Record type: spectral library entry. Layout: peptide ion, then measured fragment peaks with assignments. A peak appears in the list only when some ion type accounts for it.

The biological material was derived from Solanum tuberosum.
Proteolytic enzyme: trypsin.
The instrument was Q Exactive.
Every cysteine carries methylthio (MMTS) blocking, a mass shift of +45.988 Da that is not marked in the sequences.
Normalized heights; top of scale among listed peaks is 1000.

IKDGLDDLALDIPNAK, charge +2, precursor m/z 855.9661
    129.103 | 1000 [y1-H2O]
    218.150 | 107 [y2]
    283.141 | 130 [internal-PNA]
    286.141 | 46 [internal-DGL]
    315.166 | 63 [y3-NH3]
    357.211 | 101 [b3]
    412.221 | 105 [y4-NH3]
    414.230 | 76 [b4]
    429.247 | 792 [y4]
    542.331 | 241 [y5]
    657.358 | 68 [y6]
    757.373 | 62 [b7]
    799.430 | 224 [y15++]
    841.480 | 74 [y8]
    941.494 | 44 [b9]
    954.564 | 45 [y9]
    1169.606 | 97 [b11]
    1184.619 | 72 [y11]
    1469.758 | 77 [y14]
Estimated probability: 99%

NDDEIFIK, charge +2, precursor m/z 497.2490
    120.082 | 468 [F immonium]
    129.102 | 528 [y1-H2O]
    130.087 | 702 [y1-NH3]
    147.114 | 1000 [y1]
    202.083 | 232 [a2]
    230.077 | 229 [b2]
    242.185 | 76 [y2-H2O]
    260.195 | 489 [y2]
    328.081 | 63 [b3-NH3]
    345.105 | 49 [b3]
    358.161 | 268 [internal-DEI]
    360.103 | 162 [internal-DDE]
    390.202 | 80 [internal-EIF]
    407.266 | 571 [y3]
    457.124 | 47 [b4-NH3]
    505.230 | 97 [internal-DEIF]
    520.351 | 259 [y4]
    649.391 | 181 [y5]
    764.418 | 174 [y6]
    879.447 | 103 [y7]
Estimated probability: 99%

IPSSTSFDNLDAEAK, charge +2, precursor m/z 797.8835
    102.056 | 152 [E immonium]
    120.082 | 161 [F immonium]
    129.101 | 774 [y1-H2O]
    130.085 | 351 [y1-NH3]
    147.112 | 619 [y1]
    157.097 | 614 [internal-PS-CO]
    183.148 | 748 [a2]
    185.093 | 813 [internal-PS]
    189.089 | 89 [internal-ST]
    200.140 | 176 [y2-H2O]
    211.144 | 551 [b2]
    218.151 | 1000 [y2]
    254.114 | 485 [internal-PSS-H2O]
    272.125 | 267 [internal-PSS]
    280.162 | 76 [b3-H2O]
    298.171 | 218 [b3]
    316.114 | 77 [internal-DAE]
    347.195 | 210 [y3]
    367.199 | 133 [b4-H2O]
    373.173 | 138 [internal-PSST]
    385.209 | 85 [b4]
    418.230 | 759 [y4]
    468.246 | 93 [b5-H2O]
    533.258 | 451 [y5]
    646.342 | 184 [y6]
    732.332 | 96 [y14-H2O++]
    741.340 | 570 [y14++]
    760.384 | 446 [y7]
    835.383 | 127 [b8]
    875.410 | 543 [y8]
    949.426 | 167 [b9]
    1022.478 | 515 [y9]
    1109.511 | 741 [y10]
    1177.542 | 81 [b11]
    1210.561 | 390 [y11]
    1297.589 | 465 [y12]
    1366.612 | 106 [y13-H2O]
    1384.620 | 700 [y13]
    1481.666 | 122 [y14]
Estimated probability: 99%

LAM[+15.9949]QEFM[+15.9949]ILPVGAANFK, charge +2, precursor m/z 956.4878
    120.079 | 318 [F immonium]
    185.132 | 270 [b2]
    228.135 | 111 [internal-VGA]
    332.163 | 161 [b3]
    396.225 | 107 [b4-CH4SO]
    460.225 | 89 [b4]
    479.263 | 196 [y4]
    510.265 | 99 [internal-PVGAAN]
    550.299 | 85 [y5]
    589.266 | 97 [b5]
    607.321 | 358 [y6]
    786.419 | 97 [y8-NH3]
    803.442 | 1000 [y8]
    916.527 | 284 [y9]
    1029.612 | 108 [y10]
Estimated probability: 99%

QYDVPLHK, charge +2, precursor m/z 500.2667
    110.073 | 1000 [H immonium]
    129.101 | 316 [y1-H2O]
    130.084 | 149 [y1-NH3]
    136.074 | 338 [Y immonium]
    147.110 | 205 [y1]
    183.150 | 41 [internal-PL-CO]
    211.144 | 23 [internal-PL]
    251.148 | 63 [internal-LH]
    264.135 | 146 [a2]
    266.161 | 296 [y2-H2O]
    274.118 | 72 [b2-H2O]
    275.105 | 197 [b2-NH3]
    284.172 | 456 [y2]
    292.130 | 24 [b2]
    312.155 | 24 [internal-DVP]
    389.145 | 232 [b3-H2O]
    397.256 | 70 [y3]
    447.273 | 22 [internal-VPLH]
    476.299 | 79 [y4-H2O]
    488.214 | 228 [b4-H2O]
    494.309 | 617 [y4]
    585.267 | 110 [b5-H2O]
    593.377 | 96 [y5]
    698.350 | 184 [b6-H2O]
    708.402 | 123 [y6]
    871.465 | 26 [y7]
Estimated probability: 99%

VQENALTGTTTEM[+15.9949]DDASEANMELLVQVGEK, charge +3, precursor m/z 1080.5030
    211.110 | 177 [b2-NH3]
    228.135 | 540 [b2]
    333.178 | 1000 [y3]
    357.174 | 188 [b3]
    372.155 | 122 [internal-QEN]
    414.198 | 106 [internal-QVGE]
    432.246 | 697 [y4]
    443.187 | 137 [internal-QENA]
    542.263 | 221 [b5]
    543.278 | 493 [y5-NH3]
    560.303 | 833 [y5]
    638.316 | 145 [b6-NH3]
    655.341 | 216 [b6]
    659.373 | 747 [y6]
    738.375 | 111 [b7-H2O]
    756.391 | 101 [b7]
    772.457 | 505 [y7]
    885.542 | 353 [y8]
    1014.586 | 304 [y9]
    1145.629 | 102 [y10]
    1259.667 | 136 [y11]
    1330.705 | 99 [y12]
Estimated probability: 99%